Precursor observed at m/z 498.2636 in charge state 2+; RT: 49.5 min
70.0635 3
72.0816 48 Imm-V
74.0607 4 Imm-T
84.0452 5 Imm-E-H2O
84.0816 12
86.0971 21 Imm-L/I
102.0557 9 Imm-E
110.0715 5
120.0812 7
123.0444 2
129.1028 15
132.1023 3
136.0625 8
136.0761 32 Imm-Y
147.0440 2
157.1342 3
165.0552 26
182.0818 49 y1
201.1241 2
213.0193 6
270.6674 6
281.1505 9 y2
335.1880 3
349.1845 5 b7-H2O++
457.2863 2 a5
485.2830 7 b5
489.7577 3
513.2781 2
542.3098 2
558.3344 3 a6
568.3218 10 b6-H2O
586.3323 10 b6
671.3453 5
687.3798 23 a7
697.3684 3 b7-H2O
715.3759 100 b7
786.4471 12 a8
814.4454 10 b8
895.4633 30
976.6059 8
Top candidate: ARSGLTEVY 0.99
Chemical formula: C43H70N12O15
Explained intensity: 70%
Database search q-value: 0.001
Source protein: Asparaginyl-tRNA synthetase (NARS2, Q96I59)
Residues: 420-428
Taxon: Homo sapiens
Neutral mass: 994.513 Da

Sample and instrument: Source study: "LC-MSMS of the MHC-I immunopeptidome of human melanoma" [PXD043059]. Organism(s): Homo sapiens. Sample conditions: extract: MHC class I immunoprecipitated peptides. Digestion: none; peptides measured without protease treatment. Measurements were performed with orbitrap as the instrument.